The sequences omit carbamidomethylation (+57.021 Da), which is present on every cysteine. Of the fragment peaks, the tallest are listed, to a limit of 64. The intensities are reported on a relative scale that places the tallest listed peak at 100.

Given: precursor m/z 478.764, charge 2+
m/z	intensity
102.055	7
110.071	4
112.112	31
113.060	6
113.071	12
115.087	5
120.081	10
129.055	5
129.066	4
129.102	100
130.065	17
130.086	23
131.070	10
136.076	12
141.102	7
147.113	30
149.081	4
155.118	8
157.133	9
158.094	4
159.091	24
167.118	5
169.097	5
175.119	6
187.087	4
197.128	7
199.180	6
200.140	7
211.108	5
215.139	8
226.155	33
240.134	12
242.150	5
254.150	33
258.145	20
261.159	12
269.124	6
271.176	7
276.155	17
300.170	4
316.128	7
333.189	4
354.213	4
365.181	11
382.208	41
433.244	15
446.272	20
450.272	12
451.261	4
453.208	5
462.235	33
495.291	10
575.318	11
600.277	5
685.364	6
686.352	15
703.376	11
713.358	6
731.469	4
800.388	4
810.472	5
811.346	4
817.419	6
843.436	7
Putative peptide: (+26)-LNQLWEK (90%)
Modifications: an acetaldehyde adduct on the N-terminus
Cleavages seen: 6 of 6
Organism: Homo sapiens
Observed mass: 955.513 Da
Fragment annotation:
102.06,E immonium
112.11,a1
129.10,y1-H2O
130.09,y1-NH3
147.11,y1
159.09,W immonium
226.16,a2
242.15,QL internal
254.15,b2
258.15,y2-H2O
276.16,y2
300.17,LW internal
316.13,WE internal
354.21,a3
365.18,b3-NH3
382.21,b3
462.24,y3
495.29,b4
575.32,y4
685.36,y5-H2O
686.35,y5-NH3
703.38,y5
800.39,y6-NH3
817.42,y6

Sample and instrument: The sample under study is from Homo sapiens. The sample: material: cultured cells incubated with human plasma; treatment: human plasma and biotin (TurboID proximity labeling); extract: streptavidin pull-down of biotinylated proteins. Enzyme: trypsin. Recorded with HCD fragmentation (instrument: Q Exactive).